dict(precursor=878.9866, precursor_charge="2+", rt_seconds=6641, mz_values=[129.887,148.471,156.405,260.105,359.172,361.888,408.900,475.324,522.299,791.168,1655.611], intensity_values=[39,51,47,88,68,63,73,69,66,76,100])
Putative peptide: VC[+57.0215]VVGPATPLLQEVFK
Estimated probability: 0.60
Next best: none
Precursor neutral mass: 1755.959 Da
Peak identities: 260.105 is b2, 359.172 is b3, 522.299 is y4

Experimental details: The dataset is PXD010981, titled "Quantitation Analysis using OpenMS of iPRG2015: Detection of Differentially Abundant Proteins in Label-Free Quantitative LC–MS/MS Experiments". organism=Saccharomyces cerevisiae. Sample details: strain: S288c (ATCC 204508); material: tryptic digest of whole cells with spiked-in protein digests; spike-in mixture: sample 1. Protease used: trypsin. MS/MS on Q Exactive, fragmentation by HCD.